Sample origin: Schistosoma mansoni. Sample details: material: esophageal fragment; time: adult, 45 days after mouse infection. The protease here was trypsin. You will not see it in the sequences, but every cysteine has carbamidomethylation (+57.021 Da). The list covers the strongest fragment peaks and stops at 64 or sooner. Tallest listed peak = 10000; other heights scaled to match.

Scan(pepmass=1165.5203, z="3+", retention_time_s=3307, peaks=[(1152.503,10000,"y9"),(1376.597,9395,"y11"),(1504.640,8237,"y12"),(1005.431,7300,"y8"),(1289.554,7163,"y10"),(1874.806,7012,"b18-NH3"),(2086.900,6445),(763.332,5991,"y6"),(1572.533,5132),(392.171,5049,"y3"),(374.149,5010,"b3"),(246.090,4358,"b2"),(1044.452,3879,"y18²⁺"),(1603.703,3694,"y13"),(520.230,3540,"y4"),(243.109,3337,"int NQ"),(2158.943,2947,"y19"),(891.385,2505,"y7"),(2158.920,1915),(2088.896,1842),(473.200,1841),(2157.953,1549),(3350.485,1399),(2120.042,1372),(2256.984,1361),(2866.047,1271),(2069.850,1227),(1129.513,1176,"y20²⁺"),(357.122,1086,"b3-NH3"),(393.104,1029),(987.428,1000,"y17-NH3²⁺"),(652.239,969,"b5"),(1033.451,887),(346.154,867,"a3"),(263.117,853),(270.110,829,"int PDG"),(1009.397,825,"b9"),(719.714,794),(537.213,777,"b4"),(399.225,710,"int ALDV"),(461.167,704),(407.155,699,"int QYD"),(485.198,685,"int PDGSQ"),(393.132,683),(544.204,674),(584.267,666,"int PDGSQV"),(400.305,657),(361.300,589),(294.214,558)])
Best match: MNQYDATNALDVAPDGSQVQSHFNQGWQGCR (very likely, 90%)
Mods: only the fixed ones
Molecular formula: C146H216N46O51S2
Theoretical neutral mass: 3493.5164 Da
Precursor mass error: +6.5 ppm
Backbone bonds with an ion: 18 of 30
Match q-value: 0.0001
Neutral mass: 3493.539 Da
Stretches of unproven order: M1-N2, A6-A9, L10-D11, P14-Q18, G26-W27, G29-R31